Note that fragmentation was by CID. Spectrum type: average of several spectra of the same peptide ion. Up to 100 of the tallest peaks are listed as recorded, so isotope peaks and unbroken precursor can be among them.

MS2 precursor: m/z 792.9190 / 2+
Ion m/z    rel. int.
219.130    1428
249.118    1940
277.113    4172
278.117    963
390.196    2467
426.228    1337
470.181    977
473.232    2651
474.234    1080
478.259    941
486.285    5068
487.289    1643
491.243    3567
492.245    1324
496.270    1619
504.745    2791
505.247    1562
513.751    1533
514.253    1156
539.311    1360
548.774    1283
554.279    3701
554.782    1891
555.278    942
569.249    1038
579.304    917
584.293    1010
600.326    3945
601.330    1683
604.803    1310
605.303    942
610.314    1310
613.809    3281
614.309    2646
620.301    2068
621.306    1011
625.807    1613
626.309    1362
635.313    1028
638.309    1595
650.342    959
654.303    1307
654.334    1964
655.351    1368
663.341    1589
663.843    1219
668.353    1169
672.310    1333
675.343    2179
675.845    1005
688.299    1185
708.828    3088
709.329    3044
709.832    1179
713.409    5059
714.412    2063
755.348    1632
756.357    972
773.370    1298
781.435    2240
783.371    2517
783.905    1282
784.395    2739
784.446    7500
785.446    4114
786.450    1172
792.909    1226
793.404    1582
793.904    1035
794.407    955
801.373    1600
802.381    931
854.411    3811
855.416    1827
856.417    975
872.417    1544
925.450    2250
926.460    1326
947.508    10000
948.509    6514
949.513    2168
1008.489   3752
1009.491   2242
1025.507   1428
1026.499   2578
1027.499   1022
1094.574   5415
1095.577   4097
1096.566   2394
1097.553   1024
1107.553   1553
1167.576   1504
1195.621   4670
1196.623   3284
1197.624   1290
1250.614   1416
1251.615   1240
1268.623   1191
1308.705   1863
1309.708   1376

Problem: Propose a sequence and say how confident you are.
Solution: FELTFYALNPELK
Est. probability: 0.99

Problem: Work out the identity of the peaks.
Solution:
249.118	a(2)
277.113	b(2)
278.117	b(2) isotope
390.196	b(3)
473.232	b(4)-H2O
474.234	b(4)-H2O isotope
486.285	y(4)
487.289	y(4) isotope
491.243	b(4)
492.245	b(4) isotope
600.326	y(5)
601.330	y(5) isotope
610.314	a(5)
620.301	b(5)-H2O
621.306	b(5)-H2O isotope
638.309	b(5)
713.409	y(6)
714.412	y(6) isotope
773.370	a(6)
783.905	precursor-H2O++
784.395	precursor-NH3++
784.446	y(7)
785.446	y(7) isotope
786.450	y(7) 2nd isotope
792.909	precursor++
793.404	precursor++ isotope
793.904	precursor++ 2nd isotope
794.407	precursor++ 3rd isotope
801.373	b(6)
802.381	b(6) isotope
947.508	y(8)
948.509	y(8) isotope
949.513	y(8) 2nd isotope
1094.574	y(9)
1095.577	y(9) isotope
1096.566	y(9) 2nd isotope
1097.553	y(9) 3rd isotope
1195.621	y(10)
1196.623	y(10) isotope
1197.624	y(10) 2nd isotope
1308.705	y(11)
1309.708	y(11) isotope

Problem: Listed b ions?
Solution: b2, b3, b4, b5 and b6.

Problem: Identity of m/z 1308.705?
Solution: The peak at m/z 1308.705 is y(11): the last 11 residues (LTFYALNPELK), charge 1+.

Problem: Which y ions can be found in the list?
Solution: y4, y5, y6, y7, y8, y9, y10 and y11.